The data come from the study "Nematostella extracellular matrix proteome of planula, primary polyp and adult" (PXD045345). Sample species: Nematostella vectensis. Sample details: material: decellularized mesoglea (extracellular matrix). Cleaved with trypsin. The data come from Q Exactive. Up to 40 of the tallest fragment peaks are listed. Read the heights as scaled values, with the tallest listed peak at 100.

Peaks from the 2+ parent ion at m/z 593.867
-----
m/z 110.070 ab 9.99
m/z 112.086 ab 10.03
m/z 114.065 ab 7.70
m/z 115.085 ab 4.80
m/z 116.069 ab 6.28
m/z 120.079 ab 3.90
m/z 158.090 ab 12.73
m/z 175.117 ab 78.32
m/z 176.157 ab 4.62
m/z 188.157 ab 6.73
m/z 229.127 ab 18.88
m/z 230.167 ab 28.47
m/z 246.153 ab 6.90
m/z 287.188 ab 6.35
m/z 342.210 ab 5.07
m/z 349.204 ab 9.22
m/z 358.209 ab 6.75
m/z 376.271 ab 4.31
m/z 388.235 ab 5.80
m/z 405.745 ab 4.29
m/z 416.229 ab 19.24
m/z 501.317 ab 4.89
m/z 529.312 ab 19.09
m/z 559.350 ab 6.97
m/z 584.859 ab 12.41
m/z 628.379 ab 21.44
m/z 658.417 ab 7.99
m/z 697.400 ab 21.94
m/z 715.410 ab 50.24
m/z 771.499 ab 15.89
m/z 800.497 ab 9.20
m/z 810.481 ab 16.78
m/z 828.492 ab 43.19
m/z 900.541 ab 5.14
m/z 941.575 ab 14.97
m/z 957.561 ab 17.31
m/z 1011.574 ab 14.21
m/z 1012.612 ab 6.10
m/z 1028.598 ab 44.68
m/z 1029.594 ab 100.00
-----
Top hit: [TMT6plex]-GELVSLIAR - 99%
Explained intensity: 65%
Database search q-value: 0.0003
Protein match: Inosine-5'-monophosphate dehydrogenase (NEMVEDRAFT_v1g177384, A7RG06)
Protein positions: 216-224
Species: Nematostella vectensis
Measured neutral mass: 1185.719 Da
Residues whose order the peaks leave open: none
Matched peaks:
- 112.09: imm(R-NH3)
- 158.09: y1-NH3+
- 175.12: y1+
- 229.13: y2-NH3+
- 230.17: tag ion
- 246.15: y2+
- 287.19: b1+
- 342.21: y3-NH3+
- 388.24: a2+
- 416.23: b2+
- 501.32: a3+
- 529.31: b3+
- 559.35: y5+
- 584.86: p-H2O++
- 628.38: b4+
- 658.42: y6+
- 697.40: b5-H2O+
- 715.41: b5+
- 771.50: y7+
- 800.50: a6+
- 810.48: b6-H2O+
- 828.49: b6+
- 900.54: y8+
- 941.58: b7+
- 1012.61: b8+